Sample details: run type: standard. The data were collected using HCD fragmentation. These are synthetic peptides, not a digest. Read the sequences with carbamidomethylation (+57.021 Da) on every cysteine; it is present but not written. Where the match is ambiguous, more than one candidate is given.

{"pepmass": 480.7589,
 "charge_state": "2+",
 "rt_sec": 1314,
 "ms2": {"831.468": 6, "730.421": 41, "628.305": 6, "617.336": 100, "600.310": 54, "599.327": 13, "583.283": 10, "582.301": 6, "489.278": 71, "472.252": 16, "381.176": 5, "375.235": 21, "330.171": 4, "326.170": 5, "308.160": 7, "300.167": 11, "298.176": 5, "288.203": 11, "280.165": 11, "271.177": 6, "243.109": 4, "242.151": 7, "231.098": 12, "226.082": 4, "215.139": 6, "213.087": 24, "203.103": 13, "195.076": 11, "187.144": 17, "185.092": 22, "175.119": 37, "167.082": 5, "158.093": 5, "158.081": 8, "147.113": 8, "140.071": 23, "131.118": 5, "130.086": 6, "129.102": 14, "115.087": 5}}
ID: ETIQNSLR
Certainty: 0.99
Other contenders: nothing close
PTMs: none
Molecular formula: C39H69N13O15
Calculated mass: 959.5036 Da
Share of listed intensity explained: 72%
Cleavages seen: 7 of 7
What each peak is: y1 = 175.119, y2 = 288.203, y3 = 375.235, y4 = 489.278, y5 = 617.336, y6 = 730.421, y7 = 831.468, b2 = 231.098, y1-NH3 = 158.093, y2-NH3 = 271.177, y5-H2O = 599.327, y5-NH3 = 600.310, y5-H2O 2+ = 300.167, b2-H2O = 213.087, b3-H2O = 326.170, a2 = 203.103, int TI-CO = 187.144, int TI = 215.139, int IQ = 242.151, int QN = 243.109